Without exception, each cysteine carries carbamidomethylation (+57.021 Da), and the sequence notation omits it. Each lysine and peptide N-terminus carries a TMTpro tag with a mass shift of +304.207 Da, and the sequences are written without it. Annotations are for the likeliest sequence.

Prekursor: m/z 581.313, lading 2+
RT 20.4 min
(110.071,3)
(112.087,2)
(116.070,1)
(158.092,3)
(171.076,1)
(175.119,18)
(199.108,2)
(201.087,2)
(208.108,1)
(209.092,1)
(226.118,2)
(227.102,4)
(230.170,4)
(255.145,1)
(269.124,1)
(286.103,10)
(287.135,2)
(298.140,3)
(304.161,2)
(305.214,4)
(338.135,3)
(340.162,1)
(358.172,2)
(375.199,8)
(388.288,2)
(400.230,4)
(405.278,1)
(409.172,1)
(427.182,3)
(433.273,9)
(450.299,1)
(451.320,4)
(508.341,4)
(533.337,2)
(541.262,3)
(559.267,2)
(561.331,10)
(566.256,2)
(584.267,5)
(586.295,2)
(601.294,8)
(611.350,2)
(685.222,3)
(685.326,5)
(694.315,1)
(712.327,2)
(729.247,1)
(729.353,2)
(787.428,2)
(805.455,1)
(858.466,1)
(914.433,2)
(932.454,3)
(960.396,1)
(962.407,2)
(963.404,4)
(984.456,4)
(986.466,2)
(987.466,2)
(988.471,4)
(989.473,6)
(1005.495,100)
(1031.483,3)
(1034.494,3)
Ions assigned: 175.119 y1 | 304.161 y2 | 375.199 y3 | 601.294 y5 | 729.353 y6 | 433.273 b1 | 561.331 b2 | 787.428 b4 | 858.466 b5 | 158.092 y1-NH3 | 287.135 y2-NH3 | 358.172 y3-NH3 | 584.267 y5-NH3 | 712.327 y6-NH3 | 405.278 a1 | 533.337 a2 | 298.140 int. PEA | 427.182 int. PEAE | 112.087 imm R-NH3 | 305.214 cleaved tag
Proposed sequence: QQPEAER (almost certain, 99%)
Modifications: only the fixed ones
Molecular formula: C42[13C]7H81N13[15N]2O17
Intensity explained: 29%
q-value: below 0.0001
Source protein: Pleckstrin homology domain-containing family G member 3 (Plekhg3, Q4VAC9)
Protein positions: 518-524
Order not fixed by the main ion series: P3-E4

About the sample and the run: Species of origin: Mus musculus. Cleavage enzyme: trypsin. Acquisition was done on Orbitrap Fusion Lumos.